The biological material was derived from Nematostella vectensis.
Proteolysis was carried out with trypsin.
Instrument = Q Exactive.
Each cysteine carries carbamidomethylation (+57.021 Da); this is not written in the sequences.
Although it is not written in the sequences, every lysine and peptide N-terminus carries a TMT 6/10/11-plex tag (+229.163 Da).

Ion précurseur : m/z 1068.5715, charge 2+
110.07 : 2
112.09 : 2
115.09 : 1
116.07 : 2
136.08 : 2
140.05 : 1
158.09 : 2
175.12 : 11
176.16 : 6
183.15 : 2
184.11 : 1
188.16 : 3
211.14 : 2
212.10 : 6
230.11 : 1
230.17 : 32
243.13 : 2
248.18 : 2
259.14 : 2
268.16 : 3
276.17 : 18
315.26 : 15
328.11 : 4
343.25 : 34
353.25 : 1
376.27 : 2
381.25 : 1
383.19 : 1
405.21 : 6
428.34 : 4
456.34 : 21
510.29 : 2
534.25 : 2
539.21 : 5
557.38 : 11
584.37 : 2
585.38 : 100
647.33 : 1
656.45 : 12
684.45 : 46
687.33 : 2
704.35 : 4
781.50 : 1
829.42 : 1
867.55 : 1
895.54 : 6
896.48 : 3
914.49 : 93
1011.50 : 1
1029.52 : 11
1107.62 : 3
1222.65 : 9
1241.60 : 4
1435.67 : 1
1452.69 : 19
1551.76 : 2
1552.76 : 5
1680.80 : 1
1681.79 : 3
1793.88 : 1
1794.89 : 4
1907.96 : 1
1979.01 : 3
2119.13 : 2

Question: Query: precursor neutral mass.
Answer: The value is 2135.128 Da, the product of (m/z − 1.00728) and 2.

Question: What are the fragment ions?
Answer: 175.12 (y1), 276.17 (y2), 405.21 (y3), 534.25 (y4), 647.33 (y5), 704.35 (y6), 914.49 (y8), 1029.52 (y9), 1241.60 (y11), 1452.69 (y13), 1551.76 (y14), 1680.80 (y15), 1793.88 (y16), 343.25 (b1), 456.34 (b2), 585.38 (b3), 684.45 (b4), 781.50 (b5), 895.54 (b6), 1107.62 (b8), 1222.65 (b9), 158.09 (y1-NH3), 259.14 (y2-NH3), 687.33 (y6-NH3), 896.48 (y8-H2O), 1011.50 (y9-H2O), 1435.67 (y13-NH3), 315.26 (a1), 428.34 (a2), 557.38 (a3), 656.45 (a4), 867.55 (a6), 183.15 (int PI-CO), 184.11 (int PN-CO), 211.14 (int PI), 212.10 (int PN), 243.13 (int LE), 268.16 (int PIG), 328.11 (int PDD), 381.25 (int PIGL), 383.19 (int DPIG), 510.29 (int PIGLE), 539.21 (int PNPDD), 112.09 (Imm-R-NH3), 230.17 (tag ion)

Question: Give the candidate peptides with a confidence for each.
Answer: LLEVPNPDDPIGLEETR - near certain, 99%